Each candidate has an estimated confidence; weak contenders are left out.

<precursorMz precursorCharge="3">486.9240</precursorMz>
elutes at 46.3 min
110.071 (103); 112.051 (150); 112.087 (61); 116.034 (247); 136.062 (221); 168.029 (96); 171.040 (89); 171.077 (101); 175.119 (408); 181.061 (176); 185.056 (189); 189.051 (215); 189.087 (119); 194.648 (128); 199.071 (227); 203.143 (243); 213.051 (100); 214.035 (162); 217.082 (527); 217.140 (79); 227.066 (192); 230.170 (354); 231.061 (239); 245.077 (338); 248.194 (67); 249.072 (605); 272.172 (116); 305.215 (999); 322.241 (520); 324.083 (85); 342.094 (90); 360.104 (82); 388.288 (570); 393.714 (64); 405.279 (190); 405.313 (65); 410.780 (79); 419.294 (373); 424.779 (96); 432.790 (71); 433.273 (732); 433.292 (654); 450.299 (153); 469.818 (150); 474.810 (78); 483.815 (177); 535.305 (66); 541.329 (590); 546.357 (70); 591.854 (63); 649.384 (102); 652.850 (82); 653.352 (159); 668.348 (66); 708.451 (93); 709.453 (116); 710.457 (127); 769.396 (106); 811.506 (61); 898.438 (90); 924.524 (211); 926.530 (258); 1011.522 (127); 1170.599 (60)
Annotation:
305.215  whole tag
433.273  b1
433.292  b2^2+
249.072  y2
541.329  b4^2+
116.034  y1-18
231.061  y2-18
405.279  a1
483.815  b3^2+
649.384  internal K[+304.2071]TD
424.779  b2-17^2+
360.104  y3-18
474.810  b3-18^2+
First choice: [+304.2071]-QK[+304.2071]TDEDD - confident, 99%
Modified residues: a TMTpro tag on the N-terminus and a TMTpro tag on K2
Formula: C48[13C]14H101N11[15N]4O24
Monoisotopic mass: 1457.7495 Da
Error: +0.5 ppm
Backbone bonds with an ion: 5 of 6
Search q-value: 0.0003
Organism: Homo sapiens
Residues the ladder does not order: none

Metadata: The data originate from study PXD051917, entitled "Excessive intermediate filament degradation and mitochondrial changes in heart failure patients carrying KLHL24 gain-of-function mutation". Species of origin: Homo sapiens. The peptides result from digestion with trypsin. Which instrument and fragmentation? Orbitrap Exploris 480 and HCD.